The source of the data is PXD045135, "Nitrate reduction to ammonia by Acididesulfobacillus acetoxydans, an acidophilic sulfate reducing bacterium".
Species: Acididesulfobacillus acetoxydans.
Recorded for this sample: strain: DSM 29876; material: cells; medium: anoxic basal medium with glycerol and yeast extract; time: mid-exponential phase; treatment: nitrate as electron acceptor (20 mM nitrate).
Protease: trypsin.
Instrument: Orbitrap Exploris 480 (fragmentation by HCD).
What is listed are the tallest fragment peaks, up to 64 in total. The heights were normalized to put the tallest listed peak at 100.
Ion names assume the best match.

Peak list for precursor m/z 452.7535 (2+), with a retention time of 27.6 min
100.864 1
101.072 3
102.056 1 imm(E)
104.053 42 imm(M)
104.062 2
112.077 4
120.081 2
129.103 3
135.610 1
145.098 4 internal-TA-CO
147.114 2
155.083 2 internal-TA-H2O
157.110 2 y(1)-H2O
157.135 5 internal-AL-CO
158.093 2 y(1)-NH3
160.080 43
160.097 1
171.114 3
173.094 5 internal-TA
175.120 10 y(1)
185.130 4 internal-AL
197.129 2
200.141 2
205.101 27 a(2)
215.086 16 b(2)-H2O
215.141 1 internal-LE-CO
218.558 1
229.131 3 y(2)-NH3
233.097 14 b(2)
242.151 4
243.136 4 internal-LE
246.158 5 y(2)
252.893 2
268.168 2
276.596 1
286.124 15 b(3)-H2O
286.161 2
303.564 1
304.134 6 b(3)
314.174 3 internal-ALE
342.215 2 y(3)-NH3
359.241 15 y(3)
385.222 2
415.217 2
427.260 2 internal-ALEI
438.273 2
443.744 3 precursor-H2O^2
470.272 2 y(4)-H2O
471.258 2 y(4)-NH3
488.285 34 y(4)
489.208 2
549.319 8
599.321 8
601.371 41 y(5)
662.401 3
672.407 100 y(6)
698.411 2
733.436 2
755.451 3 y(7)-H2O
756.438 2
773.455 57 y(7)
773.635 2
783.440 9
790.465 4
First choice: MTALEIAR (prob. 99%)
Modifications: none | Molecular formula: C38H69N11O12S | Monoisotopic mass: 903.4848 Da | Error: +8.5 ppm | Bonds covered: 7 of 7 | Protein: Universal stress protein (DEACI_0687, A0A8S0W1W5) | Protein positions: 23-30 | Protein's organism: Acididesulfobacillus acetoxydans | Neutral mass: 903.492 Da